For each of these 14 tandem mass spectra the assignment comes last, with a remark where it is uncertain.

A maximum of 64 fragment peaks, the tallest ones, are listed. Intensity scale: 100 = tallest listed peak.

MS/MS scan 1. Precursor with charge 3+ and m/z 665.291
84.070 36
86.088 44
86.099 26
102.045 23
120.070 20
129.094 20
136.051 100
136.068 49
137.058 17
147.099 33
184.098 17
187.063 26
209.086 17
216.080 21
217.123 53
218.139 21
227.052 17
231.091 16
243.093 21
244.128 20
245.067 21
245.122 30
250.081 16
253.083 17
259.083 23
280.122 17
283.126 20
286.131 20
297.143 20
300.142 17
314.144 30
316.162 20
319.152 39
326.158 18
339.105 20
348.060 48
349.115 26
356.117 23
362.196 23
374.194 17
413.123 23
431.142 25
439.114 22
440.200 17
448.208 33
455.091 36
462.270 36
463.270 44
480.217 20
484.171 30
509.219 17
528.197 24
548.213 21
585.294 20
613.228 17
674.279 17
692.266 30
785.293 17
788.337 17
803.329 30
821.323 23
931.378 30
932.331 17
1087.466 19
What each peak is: 448.208 -> y4, 931.378 -> y8-H2O, 692.266 -> y6, 86.099 -> immonium L/I, 431.142 -> b4, 413.123 -> b4-H2O, 821.323 -> y7, 244.128 -> y2-H2O, 932.331 -> y8-NH3
Likeliest peptide: EDGELAPFSVQEEDEGDK
Confidence: 60%

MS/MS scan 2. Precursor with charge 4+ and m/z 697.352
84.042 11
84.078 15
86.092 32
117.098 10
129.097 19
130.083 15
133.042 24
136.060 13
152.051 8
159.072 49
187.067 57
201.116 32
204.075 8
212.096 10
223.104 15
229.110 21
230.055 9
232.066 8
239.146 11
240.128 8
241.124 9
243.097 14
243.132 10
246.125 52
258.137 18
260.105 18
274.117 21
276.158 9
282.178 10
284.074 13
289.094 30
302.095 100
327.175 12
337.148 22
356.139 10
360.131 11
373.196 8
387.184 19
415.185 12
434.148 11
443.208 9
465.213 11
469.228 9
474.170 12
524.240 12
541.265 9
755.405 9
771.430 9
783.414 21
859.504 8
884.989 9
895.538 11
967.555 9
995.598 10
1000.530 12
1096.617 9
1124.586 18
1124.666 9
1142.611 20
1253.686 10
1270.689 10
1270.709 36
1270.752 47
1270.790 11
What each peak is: 1270.709 -> y11, 133.042 -> immonium C(cam), 415.185 -> b4, 1000.530 -> y18^2, 1253.686 -> y11-NH3, 276.158 -> y2, 884.989 -> y16^2
Likeliest peptide: DADIVC[Carbamidomethyl]IC[Carbamidomethyl]AGANQKPGETRLELVEK
Confidence: 90%

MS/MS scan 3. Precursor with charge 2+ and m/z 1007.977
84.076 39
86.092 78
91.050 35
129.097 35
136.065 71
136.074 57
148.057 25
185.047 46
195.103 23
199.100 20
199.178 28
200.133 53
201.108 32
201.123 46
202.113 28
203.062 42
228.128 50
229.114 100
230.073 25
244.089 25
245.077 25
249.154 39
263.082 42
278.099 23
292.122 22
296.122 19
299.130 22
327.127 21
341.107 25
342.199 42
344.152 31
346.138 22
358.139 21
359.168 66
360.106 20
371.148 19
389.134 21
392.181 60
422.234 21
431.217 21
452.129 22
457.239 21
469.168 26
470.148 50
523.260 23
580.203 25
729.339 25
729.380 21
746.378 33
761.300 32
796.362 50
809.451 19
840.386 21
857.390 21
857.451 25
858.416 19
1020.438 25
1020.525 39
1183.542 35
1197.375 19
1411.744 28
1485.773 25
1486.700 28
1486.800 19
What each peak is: 136.074 -> immonium Y, 263.082 -> y2, 1183.542 -> b9, 729.339 -> b6, 148.057 -> y1, 245.077 -> y2-H2O, 1020.438 -> b8, 840.386 -> b7-NH3, 857.390 -> b7, 360.106 -> y3-H2O
Likeliest peptide: KIEENDQYYLDLLDDE
Confidence: 90%

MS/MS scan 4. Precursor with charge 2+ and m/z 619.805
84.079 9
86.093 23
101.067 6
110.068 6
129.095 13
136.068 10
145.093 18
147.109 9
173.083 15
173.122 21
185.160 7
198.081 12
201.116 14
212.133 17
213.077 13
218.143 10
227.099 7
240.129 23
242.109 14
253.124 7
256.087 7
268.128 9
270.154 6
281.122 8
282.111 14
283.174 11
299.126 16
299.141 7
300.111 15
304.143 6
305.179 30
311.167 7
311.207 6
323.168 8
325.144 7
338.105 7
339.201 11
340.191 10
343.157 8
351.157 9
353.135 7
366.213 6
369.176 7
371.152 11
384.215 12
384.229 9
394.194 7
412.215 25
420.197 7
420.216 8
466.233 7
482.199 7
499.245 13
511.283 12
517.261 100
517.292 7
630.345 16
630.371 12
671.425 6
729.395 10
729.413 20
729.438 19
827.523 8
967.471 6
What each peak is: 517.261 -> y5, 305.179 -> y3, 412.215 -> b5-H3PO4, 729.413 -> y7, 630.345 -> y6, 499.245 -> y5-H2O, 511.283 -> b6-H3PO4, 84.079 -> immonium K-NH3
Likeliest peptide: TAS[Phospho]GIVLPDSAK
Confidence: 50%
Runners-up: T[Phospho]ASGIVLPDSAK [45%]

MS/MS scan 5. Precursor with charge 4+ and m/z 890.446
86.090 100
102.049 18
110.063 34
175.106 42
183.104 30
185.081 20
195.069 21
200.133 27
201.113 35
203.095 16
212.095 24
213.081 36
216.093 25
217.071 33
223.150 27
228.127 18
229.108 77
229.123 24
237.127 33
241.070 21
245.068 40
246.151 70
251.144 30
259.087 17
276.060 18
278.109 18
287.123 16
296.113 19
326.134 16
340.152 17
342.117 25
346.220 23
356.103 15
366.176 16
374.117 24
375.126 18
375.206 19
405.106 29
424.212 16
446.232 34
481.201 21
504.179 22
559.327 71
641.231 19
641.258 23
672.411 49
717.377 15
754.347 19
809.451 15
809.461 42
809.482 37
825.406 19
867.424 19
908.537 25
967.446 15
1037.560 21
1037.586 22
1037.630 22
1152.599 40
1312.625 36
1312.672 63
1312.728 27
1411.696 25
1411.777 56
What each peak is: 559.327 -> y5, 672.411 -> y6, 809.461 -> y7, 1152.599 -> y10, 1312.625 -> y11, 446.232 -> y4, 405.106 -> int C[Carbamidomethyl]DE, 908.537 -> y8, 1411.696 -> y12, 504.179 -> int VC[Carbamidomethyl]DE, 1037.586 -> y9, 375.206 -> y3, 340.152 -> b3-H2O, 366.176 -> int EVH
Likeliest peptide: IDEETTANIGRFEGGTQTNIVC[Carbamidomethyl]DEVHILAEAR
Confidence: 90%

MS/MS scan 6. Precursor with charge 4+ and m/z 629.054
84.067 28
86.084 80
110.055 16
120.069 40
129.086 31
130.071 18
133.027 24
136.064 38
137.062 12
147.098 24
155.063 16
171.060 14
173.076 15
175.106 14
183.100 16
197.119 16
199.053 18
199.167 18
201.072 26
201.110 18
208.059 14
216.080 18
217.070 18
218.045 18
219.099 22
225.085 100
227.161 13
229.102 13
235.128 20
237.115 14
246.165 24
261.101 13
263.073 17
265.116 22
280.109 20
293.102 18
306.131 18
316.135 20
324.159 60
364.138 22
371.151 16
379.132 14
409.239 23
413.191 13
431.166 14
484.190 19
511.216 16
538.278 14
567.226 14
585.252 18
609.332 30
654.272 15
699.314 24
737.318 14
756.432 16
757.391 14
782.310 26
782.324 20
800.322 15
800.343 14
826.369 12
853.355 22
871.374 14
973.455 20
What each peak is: 609.332 -> y5, 409.239 -> y3, 853.355 -> b8-H2O, 782.324 -> b7-H2O, 973.455 -> y8, 484.190 -> b4, 585.252 -> b5, 800.343 -> b7, 538.278 -> y4, 567.226 -> b5-H2O, 871.374 -> b8
Likeliest peptide: SHVC[Carbamidomethyl]TNTAIIGVDTAGC[Carbamidomethyl]FAEYVK
Confidence: 90%

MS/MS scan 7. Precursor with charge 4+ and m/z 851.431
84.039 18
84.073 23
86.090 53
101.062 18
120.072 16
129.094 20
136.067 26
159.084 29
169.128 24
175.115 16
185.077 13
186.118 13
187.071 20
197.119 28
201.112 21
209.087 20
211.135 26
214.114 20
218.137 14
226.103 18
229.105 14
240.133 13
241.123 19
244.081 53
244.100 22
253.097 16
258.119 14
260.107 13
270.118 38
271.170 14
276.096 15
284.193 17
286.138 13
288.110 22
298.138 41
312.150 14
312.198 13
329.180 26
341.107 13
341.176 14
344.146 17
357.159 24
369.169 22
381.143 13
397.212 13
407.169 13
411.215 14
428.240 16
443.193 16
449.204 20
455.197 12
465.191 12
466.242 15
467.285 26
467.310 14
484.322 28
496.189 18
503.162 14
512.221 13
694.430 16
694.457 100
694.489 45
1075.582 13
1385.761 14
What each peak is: 694.457 -> y6, 484.322 -> y4, 1385.761 -> y12, 397.212 -> y10^3
Likeliest peptide: AGDLVAVSGMEDINVGETVC[Carbamidomethyl]PVDHQDPLPVLR
Confidence: 60%

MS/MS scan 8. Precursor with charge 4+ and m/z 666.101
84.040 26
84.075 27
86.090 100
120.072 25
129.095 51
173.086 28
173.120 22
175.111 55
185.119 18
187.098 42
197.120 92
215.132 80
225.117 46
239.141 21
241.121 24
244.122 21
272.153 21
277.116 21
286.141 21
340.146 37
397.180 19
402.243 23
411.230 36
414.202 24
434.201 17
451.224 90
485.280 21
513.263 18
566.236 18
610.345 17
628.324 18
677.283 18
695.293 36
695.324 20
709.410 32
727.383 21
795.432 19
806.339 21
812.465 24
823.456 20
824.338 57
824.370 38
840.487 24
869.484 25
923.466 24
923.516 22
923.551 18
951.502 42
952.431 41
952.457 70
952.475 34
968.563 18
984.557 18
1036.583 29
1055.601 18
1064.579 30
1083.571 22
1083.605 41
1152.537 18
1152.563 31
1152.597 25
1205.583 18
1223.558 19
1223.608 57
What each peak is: 451.224 -> y3, 824.338 -> y6, 1223.608 -> y10, 951.502 -> b8-H2O, 952.431 -> y7, 340.146 -> b3-H2O, 695.293 -> y5, 952.475 -> b8-NH3, 1152.563 -> y9, 1064.579 -> b9-H2O, 1152.597 -> y20^2, 806.339 -> y6-H2O, 1205.583 -> y10-H2O, 677.283 -> y5-H2O, 434.201 -> y3-NH3
Likeliest peptide: ELDVVREQLTAAIASLKEEDFER
Confidence: 90%

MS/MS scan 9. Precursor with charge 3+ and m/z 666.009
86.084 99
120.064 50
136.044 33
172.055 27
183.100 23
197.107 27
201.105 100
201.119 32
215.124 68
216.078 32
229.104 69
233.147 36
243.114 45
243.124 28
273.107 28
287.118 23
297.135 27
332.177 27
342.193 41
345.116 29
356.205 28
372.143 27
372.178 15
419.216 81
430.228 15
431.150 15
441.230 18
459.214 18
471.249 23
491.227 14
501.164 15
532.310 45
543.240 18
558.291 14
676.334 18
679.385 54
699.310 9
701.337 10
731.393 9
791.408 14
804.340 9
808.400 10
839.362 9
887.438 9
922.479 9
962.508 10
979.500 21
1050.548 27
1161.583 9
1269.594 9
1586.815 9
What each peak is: 679.385 -> y6, 532.310 -> y5, 1050.548 -> y10, 471.249 -> b4, 979.500 -> y9, 791.408 -> y7-NH3, 731.393 -> b6, 922.479 -> y8, 1161.583 -> y11-NH3
Likeliest peptide: DLIELFSQAGNEFISGQK
Confidence: 90%

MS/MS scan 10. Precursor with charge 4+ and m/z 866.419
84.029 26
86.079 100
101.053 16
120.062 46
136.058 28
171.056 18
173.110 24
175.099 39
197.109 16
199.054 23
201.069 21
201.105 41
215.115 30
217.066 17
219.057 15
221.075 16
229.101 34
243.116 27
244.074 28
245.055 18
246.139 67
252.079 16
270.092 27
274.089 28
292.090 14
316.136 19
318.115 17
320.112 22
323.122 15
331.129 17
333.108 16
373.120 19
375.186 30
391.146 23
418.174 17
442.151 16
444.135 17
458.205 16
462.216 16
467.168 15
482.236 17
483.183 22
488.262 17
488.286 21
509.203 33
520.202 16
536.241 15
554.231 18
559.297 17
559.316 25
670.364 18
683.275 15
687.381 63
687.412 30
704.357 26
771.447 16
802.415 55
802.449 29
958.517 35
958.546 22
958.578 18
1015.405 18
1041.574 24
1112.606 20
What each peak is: 958.517 -> y9, 687.412 -> y6, 802.449 -> y7, 559.316 -> y5, 1041.574 -> y10-CH4SO, 483.183 -> b4, 488.286 -> y4, 1112.606 -> y11-CH4SO, 554.231 -> b5, 683.275 -> b6
Likeliest peptide: YGFDAETC[Carbamidomethyl]AVLTSIDEQSADIAM[Oxidation]GVDKALEAR
Confidence: 90%

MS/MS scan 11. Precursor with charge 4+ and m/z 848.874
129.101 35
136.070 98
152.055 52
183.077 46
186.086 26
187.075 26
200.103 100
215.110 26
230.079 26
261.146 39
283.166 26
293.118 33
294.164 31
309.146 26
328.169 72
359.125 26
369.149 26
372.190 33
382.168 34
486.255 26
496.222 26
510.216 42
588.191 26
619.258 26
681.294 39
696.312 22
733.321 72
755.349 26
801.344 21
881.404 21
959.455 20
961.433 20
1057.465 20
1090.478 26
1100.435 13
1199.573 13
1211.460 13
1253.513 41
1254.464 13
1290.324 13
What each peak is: 200.103 -> b2, 328.169 -> b3, 733.321 -> y6, 183.077 -> b2-NH3, 1253.513 -> y10, 129.101 -> y1-H2O, 382.168 -> b4-NH3, 372.190 -> y3-NH3, 359.125 -> int DDQ, 619.258 -> y5, 1090.478 -> y9, 961.433 -> y8
Likeliest peptide: AQQAQGGANAEGKADDNVVDAEYEEVNDDQNK
Confidence: 60%

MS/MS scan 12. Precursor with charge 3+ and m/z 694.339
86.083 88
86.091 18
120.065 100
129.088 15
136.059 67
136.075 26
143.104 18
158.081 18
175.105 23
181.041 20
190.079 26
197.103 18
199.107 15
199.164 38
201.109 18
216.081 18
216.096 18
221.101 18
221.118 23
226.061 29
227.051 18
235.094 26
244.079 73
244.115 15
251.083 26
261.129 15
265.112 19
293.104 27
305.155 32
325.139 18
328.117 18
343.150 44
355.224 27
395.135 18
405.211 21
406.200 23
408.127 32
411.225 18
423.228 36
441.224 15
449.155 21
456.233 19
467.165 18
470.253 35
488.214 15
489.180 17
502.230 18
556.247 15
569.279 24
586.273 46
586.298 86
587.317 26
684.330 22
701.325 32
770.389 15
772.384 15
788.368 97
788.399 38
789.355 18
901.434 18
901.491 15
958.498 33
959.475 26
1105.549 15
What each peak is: 788.368 -> y6, 586.298 -> y4, 423.228 -> y3, 470.253 -> b4, 305.155 -> y2-NH3, 701.325 -> y5, 136.075 -> immonium Y, 569.279 -> y4-NH3, 405.211 -> int FGLS, 901.434 -> y7, 1105.549 -> y9
Likeliest peptide: LIQDVYEDFGLSDYTFR
Confidence: 90%

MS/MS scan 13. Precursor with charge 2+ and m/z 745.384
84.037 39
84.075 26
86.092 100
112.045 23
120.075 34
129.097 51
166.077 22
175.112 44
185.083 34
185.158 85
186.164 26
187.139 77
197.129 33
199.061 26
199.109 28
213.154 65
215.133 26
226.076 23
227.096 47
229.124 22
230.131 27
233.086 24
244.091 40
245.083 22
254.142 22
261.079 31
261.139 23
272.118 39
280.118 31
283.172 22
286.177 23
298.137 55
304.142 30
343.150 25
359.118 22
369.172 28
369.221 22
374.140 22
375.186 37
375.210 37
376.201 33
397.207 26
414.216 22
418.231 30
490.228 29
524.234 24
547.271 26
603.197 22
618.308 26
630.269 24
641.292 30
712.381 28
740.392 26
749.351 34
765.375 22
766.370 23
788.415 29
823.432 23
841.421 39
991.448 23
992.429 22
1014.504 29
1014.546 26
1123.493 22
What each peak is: 197.129 -> b2-H2O, 418.231 -> y4, 788.415 -> y8, 1014.504 -> y10, 547.271 -> y5, 618.308 -> y6
Likeliest peptide: TIGGFPEAVAEAAEK
Confidence: 90%

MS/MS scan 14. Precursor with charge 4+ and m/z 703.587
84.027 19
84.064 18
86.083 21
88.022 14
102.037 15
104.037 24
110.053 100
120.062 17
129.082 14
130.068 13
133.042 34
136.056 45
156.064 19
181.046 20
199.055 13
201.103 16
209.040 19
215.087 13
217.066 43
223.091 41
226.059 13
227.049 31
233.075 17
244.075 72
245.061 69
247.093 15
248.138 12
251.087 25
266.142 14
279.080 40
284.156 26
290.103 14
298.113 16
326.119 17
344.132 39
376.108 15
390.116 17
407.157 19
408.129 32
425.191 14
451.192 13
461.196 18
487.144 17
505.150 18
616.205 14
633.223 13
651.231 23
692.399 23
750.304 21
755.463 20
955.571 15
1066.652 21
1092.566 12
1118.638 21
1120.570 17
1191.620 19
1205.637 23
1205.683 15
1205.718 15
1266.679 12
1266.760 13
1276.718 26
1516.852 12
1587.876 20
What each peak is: 651.231 -> b5, 750.304 -> b6, 407.157 -> b3, 505.150 -> b4-NH3, 633.223 -> b5-H2O, 1266.679 -> y12
Likeliest peptide: DQYDEVVDEMASYAESLRQGAGLHK
Confidence: 60%

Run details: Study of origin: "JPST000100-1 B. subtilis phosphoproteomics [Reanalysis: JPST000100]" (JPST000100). In terms of species, the sample is from Bacillus subtilis. Enzyme used for proteolysis: trypsin. The peptides were measured on TripleTOF 5600.